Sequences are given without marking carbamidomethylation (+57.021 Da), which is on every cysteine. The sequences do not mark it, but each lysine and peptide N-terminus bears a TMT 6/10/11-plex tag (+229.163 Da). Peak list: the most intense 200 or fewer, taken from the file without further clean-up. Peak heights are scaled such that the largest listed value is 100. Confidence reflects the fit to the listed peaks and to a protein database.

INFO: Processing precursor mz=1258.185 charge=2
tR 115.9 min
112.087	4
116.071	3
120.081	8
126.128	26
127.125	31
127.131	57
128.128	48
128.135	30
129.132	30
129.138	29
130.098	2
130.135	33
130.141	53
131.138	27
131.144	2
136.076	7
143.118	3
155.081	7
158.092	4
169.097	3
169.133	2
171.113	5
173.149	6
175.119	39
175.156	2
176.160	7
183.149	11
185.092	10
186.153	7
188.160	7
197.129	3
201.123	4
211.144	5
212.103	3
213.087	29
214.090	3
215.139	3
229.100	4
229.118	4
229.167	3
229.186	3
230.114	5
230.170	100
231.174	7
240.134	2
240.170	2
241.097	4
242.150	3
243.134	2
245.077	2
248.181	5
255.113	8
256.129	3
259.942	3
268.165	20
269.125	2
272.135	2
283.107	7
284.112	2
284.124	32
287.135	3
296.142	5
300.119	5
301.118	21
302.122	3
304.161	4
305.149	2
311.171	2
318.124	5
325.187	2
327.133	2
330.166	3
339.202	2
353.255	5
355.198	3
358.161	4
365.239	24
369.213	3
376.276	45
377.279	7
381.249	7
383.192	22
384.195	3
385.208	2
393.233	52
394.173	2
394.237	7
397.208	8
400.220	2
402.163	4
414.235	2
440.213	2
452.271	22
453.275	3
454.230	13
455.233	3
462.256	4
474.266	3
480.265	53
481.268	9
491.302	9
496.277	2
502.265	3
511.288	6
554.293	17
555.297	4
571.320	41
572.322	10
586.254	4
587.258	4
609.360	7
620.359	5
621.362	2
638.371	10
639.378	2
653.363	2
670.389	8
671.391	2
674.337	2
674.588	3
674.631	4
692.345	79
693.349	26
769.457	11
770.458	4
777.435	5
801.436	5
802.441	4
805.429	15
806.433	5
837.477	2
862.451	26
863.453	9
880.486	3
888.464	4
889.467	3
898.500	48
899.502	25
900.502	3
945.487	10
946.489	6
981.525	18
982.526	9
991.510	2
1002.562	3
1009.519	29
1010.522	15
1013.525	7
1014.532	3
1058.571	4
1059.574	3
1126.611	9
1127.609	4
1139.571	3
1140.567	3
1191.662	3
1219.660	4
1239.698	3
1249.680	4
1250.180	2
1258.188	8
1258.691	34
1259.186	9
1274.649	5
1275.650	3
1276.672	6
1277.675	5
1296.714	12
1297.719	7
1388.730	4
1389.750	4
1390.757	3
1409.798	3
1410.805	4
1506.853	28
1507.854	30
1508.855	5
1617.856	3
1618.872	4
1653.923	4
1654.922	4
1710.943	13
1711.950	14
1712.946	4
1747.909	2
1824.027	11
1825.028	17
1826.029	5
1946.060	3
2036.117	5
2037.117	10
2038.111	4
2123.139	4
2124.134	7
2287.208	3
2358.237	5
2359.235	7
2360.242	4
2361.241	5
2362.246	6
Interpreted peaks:
175.119  y1 +R
304.161  y2 +E
474.266  y4 +GL
571.320  y5 +P
670.389  y6 +V
769.457  y7 +V
898.500  y8 +E
1013.525  y9 +D
1126.611  y10 +L
1239.698  y11 +I
1296.714  y12 +G
1409.798  y13 +I
1506.853  y14 +P
1653.923  y15 +F
1710.943  y16 +G
1824.027  y17 +I
2036.117  y19 +PD
2123.139  y20 +S
393.233  b1 +Y
480.265  b2 +S
692.345  b4 +PD
805.429  b5 +I
862.451  b6 +G
1009.519  b7 +F
1219.660  b9 +PI
1276.672  b10 +G
1389.750  b11 +I
158.092  y1-NH3
287.135  y2-NH3
400.220  y3-NH3
554.293  y5-NH3
653.363  y6-NH3
880.486  y8-H2O
462.256  b2-H2O
674.337  b4-H2O
991.510  b7-H2O
365.239  a1
452.271  a2
777.435  a5
981.525  a7
1191.662  a9
1249.680  parent-NH3++
1258.188  parent++
143.118  int IG-CO
155.081  int PG
169.133  int VP-CO
171.113  int IG
183.149  int PI-CO
185.092  int SP
197.129  int VP
201.123  int DI-CO
211.144  int PI
213.087  int PD
215.139  int LE-CO
229.118  int DI
243.134  int LE
245.077  int DE
268.165  int PIG
300.119  int SPD
358.161  int LDE
381.249  int PIGI
383.192  int PDIG
397.208  int PGLE
609.360  int PIGILD
112.087  imm R-NH3
120.081  imm F
136.076  imm Y
230.170  intact tag
126.128  reporter ion
127.125  reporter ion
127.131  reporter ion
128.128  reporter ion
128.135  reporter ion
129.132  reporter ion
129.138  reporter ion
130.135  reporter ion
130.141  reporter ion
131.138  reporter ion
131.144  reporter ion
214.090  int PD isotope
231.174  intact tag isotope
384.195  int PDIG isotope
394.237  b1 isotope
453.275  a2 isotope
481.268  b2 isotope
555.297  y5-NH3 isotope
572.322  y5 isotope
671.391  y6 isotope
693.349  b4 isotope
770.458  y7 isotope
806.433  b5 isotope
863.453  b6 isotope
899.502  y8 isotope
900.502  y8 2nd isotope
982.526  a7 isotope
1010.522  b7 isotope
1014.532  y9 isotope
1127.609  y10 isotope
1250.180  parent-NH3++ isotope
1277.675  b10 isotope
1297.719  y12 isotope
1390.757  b11 isotope
1410.805  y13 isotope
1507.854  y14 isotope
1508.855  y14 2nd isotope
1654.922  y15 isotope
1711.950  y16 isotope
1712.946  y16 2nd isotope
1825.028  y17 isotope
1826.029  y17 2nd isotope
2037.117  y19 isotope
2038.111  y19 2nd isotope
2124.134  y20 isotope
Call: YSPDIGFPIGILDEVVPGLER (prob. 0.99)
PTMs: only the fixed ones | Molecular formula: C114[13C]4H184N25[15N]O34 | Theoretical neutral mass: 2514.3573 Da | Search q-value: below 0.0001 | Protein's organism: Synechococcus elongatus | Residues whose order the peaks leave open: P3-D4, G18-L19

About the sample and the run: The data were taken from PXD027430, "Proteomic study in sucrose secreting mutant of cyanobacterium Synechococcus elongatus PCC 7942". The specimen is from Synechococcus elongatus PCC 7942 = FACHB-805. The sample: strain: PCC 7942. The digestion used trypsin. Analysis was carried out on Q Exactive HF.